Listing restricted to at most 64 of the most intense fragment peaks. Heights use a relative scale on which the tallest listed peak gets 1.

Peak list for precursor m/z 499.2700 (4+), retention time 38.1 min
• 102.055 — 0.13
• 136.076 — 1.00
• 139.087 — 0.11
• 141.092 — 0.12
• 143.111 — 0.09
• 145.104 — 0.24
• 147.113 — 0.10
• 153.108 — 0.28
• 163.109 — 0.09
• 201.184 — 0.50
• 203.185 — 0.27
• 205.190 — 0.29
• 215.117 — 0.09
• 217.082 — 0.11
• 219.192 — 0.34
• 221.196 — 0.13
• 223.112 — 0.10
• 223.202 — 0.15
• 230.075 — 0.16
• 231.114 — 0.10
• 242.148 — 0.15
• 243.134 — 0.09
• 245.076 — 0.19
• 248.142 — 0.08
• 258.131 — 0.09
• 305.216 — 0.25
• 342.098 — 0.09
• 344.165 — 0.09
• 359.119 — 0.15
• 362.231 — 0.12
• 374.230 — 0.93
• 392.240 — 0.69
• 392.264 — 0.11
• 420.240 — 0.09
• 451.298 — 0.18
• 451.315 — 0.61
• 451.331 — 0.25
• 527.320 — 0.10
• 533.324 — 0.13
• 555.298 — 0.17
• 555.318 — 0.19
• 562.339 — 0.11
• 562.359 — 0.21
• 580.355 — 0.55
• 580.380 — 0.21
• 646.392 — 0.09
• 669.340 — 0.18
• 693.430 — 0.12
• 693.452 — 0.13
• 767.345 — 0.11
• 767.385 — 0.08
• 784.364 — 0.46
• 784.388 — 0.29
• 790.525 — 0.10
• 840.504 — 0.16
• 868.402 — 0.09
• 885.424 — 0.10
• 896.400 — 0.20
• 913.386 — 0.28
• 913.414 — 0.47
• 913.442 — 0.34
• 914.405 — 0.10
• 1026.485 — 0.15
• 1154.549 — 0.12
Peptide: (+304.21)-SYNDELQFLEK(+304.21), high, 99%
Modifications: an iTRAQ 8-plex tag on the N-terminus and an iTRAQ 8-plex tag on K11 | Calculated monoisotopic mass: 1993.0618 Da | Matched intensity: 38% | Bond coverage: 10 of 10 | Protein: RNA-splicing ligase RtcB homolog (RTCB, A0ABI7ZBM5) | Residues: 4-14 | Order not fixed by the main ion series: none
Fragment ions: 451.315 -> y1+; 580.355 -> y2+; 693.452 -> y3+; 840.504 -> y4+; 392.240 -> b1+; 555.298 -> b2+; 669.340 -> b3+; 784.388 -> b4+; 913.414 -> b5+; 1026.485 -> b6+; 1154.549 -> b7+; 562.359 -> y2-H2O+; 767.345 -> b4-NH3+; 896.400 -> b5-NH3+; 527.320 -> a2+; 102.055 -> imm(E); 136.076 -> imm(Y)

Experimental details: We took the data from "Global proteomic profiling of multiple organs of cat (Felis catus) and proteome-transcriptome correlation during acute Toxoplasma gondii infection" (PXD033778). Organism: Felis catus. Sample details: time: 7 days post-infection. Peptides were produced with trypsin as the protease. The mass spectrometer was TripleTOF 5600.